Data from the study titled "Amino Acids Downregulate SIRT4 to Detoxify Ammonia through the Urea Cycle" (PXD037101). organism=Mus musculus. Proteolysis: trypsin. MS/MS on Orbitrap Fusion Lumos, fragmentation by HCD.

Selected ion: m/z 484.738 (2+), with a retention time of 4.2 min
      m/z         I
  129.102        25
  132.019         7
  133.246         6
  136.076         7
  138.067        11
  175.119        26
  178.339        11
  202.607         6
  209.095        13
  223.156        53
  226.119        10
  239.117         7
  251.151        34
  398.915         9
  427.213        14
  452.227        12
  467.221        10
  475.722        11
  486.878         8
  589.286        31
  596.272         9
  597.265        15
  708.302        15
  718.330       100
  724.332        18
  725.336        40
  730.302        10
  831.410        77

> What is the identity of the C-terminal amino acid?
Arginine, i.e. R.

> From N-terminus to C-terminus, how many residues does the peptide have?
Residue count: 7.

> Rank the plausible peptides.
HLEHNYR
Confidence: confident, 99%

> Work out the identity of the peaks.
136.076 is imm Y, 175.119 is y1, 223.156 is a2, 251.151 is b2, 452.227 is y3, 589.286 is y4, 718.330 is y5, 831.410 is y6

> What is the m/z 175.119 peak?
Peak at m/z 175.119, assigned y1: the last residue (R), charge 1+.

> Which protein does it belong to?
Acyl-CoA:lysophosphatidylglycerol acyltransferase 1 (Lpgat1, Q91YX5), residues 166 to 172.